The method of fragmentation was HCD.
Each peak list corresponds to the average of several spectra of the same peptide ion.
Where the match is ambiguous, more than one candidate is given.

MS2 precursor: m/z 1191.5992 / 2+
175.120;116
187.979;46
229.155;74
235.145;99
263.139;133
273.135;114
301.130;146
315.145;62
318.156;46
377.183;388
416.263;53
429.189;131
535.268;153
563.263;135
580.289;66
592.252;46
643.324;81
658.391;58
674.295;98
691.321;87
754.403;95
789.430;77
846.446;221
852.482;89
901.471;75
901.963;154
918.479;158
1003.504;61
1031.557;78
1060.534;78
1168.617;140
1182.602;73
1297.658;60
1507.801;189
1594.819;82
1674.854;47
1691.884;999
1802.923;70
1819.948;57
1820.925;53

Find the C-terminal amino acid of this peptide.
The residue is arginine (R).

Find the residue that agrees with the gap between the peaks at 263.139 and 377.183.
gap=114.044; residue=asparagine (N); residue mass=114.043

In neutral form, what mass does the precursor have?
2381.184 Da, obtained as 2 × (m/z − 1.00728).

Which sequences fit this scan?
YVNWQPSPLEHIEMLEQLR, 0.99

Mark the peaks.
y_14 (1691.884) | b_3 (377.183) | y_14 2+ (846.446) | y_12 (1507.801) | y_7 (918.479) | y_15-NH3 2+ (901.963) | a_4 (535.268) | internal NW (301.130) | y_9 (1168.617) | b_4 (563.263) | b_2 (263.139) | internal NWQ (429.189) | y_1 (175.120) | internal NW-CO (273.135) | a_2 (235.145) | b_5-NH3 (674.295) | y_12 2+ (754.403) | b_5 (691.321) | y_13 (1594.819) | y_17 2+ (1060.534) | y_8 (1031.557) | y_6 (789.430) | prec-H2O 2+ (1182.602) | y_15-NH3 (1802.923) | internal WQ (315.145) | y_10 (1297.658) | y_5 (658.391) | y_15 (1819.948) | y_3 (416.263) | y_15 isotope (1820.925) | y_14-NH3 (1674.854)

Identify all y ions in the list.
y1, y3, y5, y6, y7, y8, y9, y10, y12, y13, y14, y15 and y17.